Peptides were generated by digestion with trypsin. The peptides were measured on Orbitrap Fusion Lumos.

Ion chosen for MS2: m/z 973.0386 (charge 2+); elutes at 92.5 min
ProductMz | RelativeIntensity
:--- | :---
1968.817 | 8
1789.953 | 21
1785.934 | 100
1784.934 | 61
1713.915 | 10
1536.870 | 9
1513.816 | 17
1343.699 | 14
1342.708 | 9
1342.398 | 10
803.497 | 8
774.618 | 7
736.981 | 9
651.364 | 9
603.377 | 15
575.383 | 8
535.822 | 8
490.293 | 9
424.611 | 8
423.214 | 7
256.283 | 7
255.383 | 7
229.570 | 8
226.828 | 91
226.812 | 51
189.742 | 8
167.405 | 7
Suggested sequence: [+304.2071]-QGISLSYLEQLFSR
P(correct): 90%
Mods: a TMTpro tag on the N-terminus | Formula: C82[13C]7H142N20[15N]2O26 | Mass error: -0.8 ppm | Residues whose order the peaks leave open: Q1-G2, S4-L5, S6-L11, F12-R14
Ion assignments: 603.38 b3; 1342.71 y11; 1536.87 b11; 490.29 b2; 575.38 a3; 803.50 b5